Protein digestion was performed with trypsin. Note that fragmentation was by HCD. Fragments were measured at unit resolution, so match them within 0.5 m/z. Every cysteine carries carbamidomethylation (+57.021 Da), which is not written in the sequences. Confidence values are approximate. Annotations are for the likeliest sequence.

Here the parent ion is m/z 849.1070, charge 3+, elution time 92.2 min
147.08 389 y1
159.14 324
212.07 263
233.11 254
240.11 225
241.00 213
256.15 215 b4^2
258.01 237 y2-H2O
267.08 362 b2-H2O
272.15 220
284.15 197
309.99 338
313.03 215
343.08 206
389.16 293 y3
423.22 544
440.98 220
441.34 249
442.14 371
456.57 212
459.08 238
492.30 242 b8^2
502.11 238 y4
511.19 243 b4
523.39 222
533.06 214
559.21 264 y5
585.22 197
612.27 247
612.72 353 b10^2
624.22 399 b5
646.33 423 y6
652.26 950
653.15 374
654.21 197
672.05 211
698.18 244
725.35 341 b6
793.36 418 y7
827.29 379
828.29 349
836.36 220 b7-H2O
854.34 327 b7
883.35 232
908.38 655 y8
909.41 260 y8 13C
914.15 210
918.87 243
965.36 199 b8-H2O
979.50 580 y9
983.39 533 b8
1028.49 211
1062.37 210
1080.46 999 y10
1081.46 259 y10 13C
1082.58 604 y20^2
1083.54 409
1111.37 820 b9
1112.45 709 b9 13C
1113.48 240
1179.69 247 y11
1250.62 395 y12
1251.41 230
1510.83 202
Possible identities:
- [+27.9949]-QKPELTEEQLAAVTADFSGLLEK, fairly high
Mods: formylation on the N-terminus
Mass error: +1.3 ppm
Intensity explained: 53%
Bonds covered: 19 of 22
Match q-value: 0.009
Precursor neutral mass: 2544.299 Da
Order not shown by the fragments: Q1-P3, L21-E22